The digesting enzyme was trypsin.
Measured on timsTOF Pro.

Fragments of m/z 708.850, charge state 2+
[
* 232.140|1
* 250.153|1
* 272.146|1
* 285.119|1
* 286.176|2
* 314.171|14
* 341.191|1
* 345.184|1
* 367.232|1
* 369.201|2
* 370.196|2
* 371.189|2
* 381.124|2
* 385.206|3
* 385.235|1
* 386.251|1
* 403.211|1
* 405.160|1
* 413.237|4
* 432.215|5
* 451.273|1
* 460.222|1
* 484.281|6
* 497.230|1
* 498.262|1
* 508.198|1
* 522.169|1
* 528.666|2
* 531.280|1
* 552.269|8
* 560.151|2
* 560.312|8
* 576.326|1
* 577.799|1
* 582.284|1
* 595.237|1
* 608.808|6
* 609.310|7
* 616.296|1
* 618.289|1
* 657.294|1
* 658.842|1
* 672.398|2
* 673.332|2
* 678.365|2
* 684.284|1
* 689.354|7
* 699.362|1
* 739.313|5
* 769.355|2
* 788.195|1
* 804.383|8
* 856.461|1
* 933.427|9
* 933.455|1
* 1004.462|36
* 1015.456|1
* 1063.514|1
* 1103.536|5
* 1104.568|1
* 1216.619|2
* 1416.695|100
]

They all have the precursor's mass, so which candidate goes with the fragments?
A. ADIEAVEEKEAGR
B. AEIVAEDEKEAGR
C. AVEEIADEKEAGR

B, that is, AEIVAEDEKEAGR. Totals of matched b and y ions: 6 for A, 16 for B and 7 for C.

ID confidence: near certain
Identified fragments: {"precursor": 1416.695, "y9": 1004.462, "b3": 314.171, "y8": 933.427, "y10++": 552.269, "y5": 560.312, "y7": 804.383, "y11++ iso1": 609.310, "y6": 689.354, "b5": 484.281, "y11++": 608.808, "y10": 1103.536, "y4": 432.215, "b4": 413.237, "y11": 1216.619, "y12++": 673.332, "a3": 286.176, "y6++": 345.184, "y2": 232.140}